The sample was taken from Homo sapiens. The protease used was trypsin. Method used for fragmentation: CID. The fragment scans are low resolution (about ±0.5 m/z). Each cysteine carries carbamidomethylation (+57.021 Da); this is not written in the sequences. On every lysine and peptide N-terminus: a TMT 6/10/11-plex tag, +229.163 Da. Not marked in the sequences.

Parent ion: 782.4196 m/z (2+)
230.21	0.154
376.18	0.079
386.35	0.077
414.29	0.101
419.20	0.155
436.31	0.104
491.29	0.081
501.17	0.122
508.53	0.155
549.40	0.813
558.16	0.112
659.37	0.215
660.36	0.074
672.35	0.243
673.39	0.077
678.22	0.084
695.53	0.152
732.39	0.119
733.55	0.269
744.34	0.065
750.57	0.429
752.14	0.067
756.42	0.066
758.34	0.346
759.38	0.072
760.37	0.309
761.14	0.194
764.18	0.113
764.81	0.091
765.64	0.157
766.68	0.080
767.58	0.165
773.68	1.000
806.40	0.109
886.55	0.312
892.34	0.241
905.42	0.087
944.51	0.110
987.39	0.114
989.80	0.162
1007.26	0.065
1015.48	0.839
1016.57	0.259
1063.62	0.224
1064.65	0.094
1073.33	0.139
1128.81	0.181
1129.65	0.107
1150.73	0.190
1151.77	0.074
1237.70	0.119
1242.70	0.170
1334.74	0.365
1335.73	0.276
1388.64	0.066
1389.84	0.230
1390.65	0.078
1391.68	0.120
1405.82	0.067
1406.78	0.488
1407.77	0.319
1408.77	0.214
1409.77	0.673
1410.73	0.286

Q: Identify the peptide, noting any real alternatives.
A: PSSGTVQELNFR - firm

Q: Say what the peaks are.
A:
| m/z | ion |
|---|---|
| 386.35 | a2 |
| 414.29 | b2 |
| 419.20 | y3-NH3 |
| 436.31 | y3 |
| 501.17 | b3 |
| 549.40 | y4 |
| 558.16 | b4 |
| 659.37 | b5 |
| 678.22 | y5 |
| 758.34 | b6 |
| 759.38 | b6 isotope |
| 773.68 | prec-H2O++ |
| 806.40 | y6 |
| 886.55 | b7 |
| 905.42 | y7 |
| 1015.48 | b8 |
| 1016.57 | b8 isotope |
| 1063.62 | y9 |
| 1064.65 | y9 isotope |
| 1128.81 | b9 |
| 1129.65 | b9 isotope |
| 1150.73 | y10 |
| 1151.77 | y10 isotope |
| 1237.70 | y11 |
| 1242.70 | b10 |
| 1389.84 | b11 |
| 1390.65 | b11 isotope |